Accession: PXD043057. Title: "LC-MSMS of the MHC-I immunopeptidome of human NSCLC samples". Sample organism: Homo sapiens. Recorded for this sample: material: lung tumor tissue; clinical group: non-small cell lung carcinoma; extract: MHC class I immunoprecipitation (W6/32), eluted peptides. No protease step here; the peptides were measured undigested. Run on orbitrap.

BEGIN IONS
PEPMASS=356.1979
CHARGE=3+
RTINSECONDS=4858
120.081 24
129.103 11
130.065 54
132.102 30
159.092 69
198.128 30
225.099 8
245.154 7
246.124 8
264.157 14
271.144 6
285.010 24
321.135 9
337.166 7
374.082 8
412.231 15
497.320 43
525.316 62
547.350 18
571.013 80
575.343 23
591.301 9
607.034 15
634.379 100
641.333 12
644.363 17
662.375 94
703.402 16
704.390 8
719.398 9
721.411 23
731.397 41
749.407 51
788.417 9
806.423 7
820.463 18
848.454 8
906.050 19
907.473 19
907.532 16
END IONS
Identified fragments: y1 +L 132.10, b4 412.23, b5 +I 525.32, b6 +H 662.38, b7 +S 749.41, b6-H2O 644.36, b7-H2O 731.40, a5 497.32, a6 634.38, a7 721.41, internal PRAIH 575.34, immonium W 159.09
ID: SPRAIHSWL
Probability correct: 99%
PTMs: none; Formula: C49H75N15O12; Precursor mass error: -0.1 ppm; Protein match: Proteasome subunit beta type-4 (PSMB4, P28070); Location: 129-137; Neutral mass: 1065.572 Da